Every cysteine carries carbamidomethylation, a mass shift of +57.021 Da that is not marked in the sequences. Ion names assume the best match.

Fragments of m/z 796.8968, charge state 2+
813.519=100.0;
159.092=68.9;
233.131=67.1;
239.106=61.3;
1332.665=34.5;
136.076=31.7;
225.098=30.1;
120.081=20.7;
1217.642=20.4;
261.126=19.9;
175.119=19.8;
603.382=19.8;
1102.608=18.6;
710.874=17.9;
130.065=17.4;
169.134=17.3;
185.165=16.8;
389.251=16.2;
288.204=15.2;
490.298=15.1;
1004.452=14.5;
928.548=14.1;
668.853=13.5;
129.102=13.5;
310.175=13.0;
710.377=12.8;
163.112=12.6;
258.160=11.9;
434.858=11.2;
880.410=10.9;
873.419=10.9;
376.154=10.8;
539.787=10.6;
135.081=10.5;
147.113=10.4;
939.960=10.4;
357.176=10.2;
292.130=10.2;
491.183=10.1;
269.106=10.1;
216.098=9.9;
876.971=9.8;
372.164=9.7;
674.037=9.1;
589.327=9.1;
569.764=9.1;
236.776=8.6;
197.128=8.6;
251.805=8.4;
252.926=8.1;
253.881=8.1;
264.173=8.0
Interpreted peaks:
ion	m/z
y1 +R	175.119
y2 +I	288.204
y3 +T	389.251
y4 +T	490.298
y5 +L	603.382
y7 +PI	813.519
y8 +D	928.548
y10 +SS	1102.608
y11 +D	1217.642
y12 +D	1332.665
b2 +M[Oxidation]L	261.126
b3 +D	376.154
b4 +D	491.183
b2-CH4SO	197.128
a2	233.131
Assignment: M[Oxidation]LDDSSDPILTTIR
Certainty: 99%
Next best: n/a
PTMs: oxidation on M1
Precursor error: +1.7 ppm
Bonds covered: 10 of 13
Organism: Homo sapiens
Neutral mass: 1591.779 Da
Peptide ends: one end was not made by the enzyme

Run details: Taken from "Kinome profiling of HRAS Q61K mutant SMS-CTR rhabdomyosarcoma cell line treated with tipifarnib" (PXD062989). The material is from Homo sapiens. Recorded for this sample: strain: SMS-CTR; material: rhabdomyosarcoma cell line; genotype: HRAS Q61K mutant; extract: multiplexed kinase inhibitor bead enrichment. Cleavage enzyme: trypsin. Note that the data were acquired on Q Exactive HF with HCD fragmentation.